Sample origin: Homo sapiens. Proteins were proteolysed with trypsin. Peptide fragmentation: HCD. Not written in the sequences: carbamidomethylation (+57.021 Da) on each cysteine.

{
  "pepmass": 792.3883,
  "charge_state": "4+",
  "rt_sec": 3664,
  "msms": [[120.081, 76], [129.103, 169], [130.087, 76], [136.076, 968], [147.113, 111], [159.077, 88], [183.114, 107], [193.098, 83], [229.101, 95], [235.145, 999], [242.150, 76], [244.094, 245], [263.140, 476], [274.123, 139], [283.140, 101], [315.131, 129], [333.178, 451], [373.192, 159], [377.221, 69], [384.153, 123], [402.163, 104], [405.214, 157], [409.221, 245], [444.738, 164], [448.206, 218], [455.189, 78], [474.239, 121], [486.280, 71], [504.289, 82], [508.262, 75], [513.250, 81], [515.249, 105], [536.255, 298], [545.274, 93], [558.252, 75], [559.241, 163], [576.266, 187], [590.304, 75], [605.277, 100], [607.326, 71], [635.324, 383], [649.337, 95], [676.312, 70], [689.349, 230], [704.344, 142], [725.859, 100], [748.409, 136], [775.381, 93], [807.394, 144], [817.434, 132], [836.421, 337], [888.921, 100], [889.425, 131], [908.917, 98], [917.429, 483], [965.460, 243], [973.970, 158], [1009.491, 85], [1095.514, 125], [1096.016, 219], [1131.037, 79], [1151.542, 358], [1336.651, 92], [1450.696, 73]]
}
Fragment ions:
m/z 147.113: y1 +K
m/z 333.178: y3 +GE
m/z 448.206: y4 +D
m/z 576.266: y5 +Q
m/z 689.349: y6 +L
m/z 836.421: y7 +F
m/z 965.460: y8 +E
m/z 1151.542: y9 +W
m/z 1336.651: y11 +GK
m/z 1450.696: y12 +N
m/z 725.859: y12^2
m/z 888.921: y14^2 +YY
m/z 917.429: y15^2 +G
m/z 973.970: y16^2 +L
m/z 1009.491: y17^2 +A
m/z 1095.514: y19^2 +GD
m/z 1131.037: y20^2 +A
m/z 263.140: b2 +YV
m/z 405.214: b4 +AA
m/z 536.255: b5 +M
m/z 635.324: b6 +V
m/z 748.409: b7 +L
m/z 129.103: y1-18
m/z 130.087: y1-17
m/z 558.252: y5-18
m/z 559.241: y5-17
m/z 908.917: y15-17^2
m/z 817.434: b8-18
m/z 235.145: a2
m/z 377.221: a4
m/z 508.262: a5
m/z 607.326: a6
m/z 159.077: int. SA
m/z 242.150: int. LQ
m/z 244.094: int. QD
m/z 274.123: int. AAM
m/z 315.131: int. AAGD
m/z 373.192: int. VAAM
m/z 120.081: imm F
m/z 136.076: imm Y
m/z 889.425: y14^2 iso1
m/z 1096.016: y19^2 iso1
Sequence: YVAAMVLSAAGDALGYYNGKWEFLQDGEK (prob. 99%)
Modified residues: none | Chemical formula: C145H212N34O44S | Calculated monoisotopic mass: 3165.5117 Da | Mass error: +3.9 ppm | Explained intensity: 79% | Bonds covered: 21 of 28 | Source protein: ADP-ribosylhydrolase ARH1 (ADPRH, P54922) | Residues: 4-32 | Protein's organism: Homo sapiens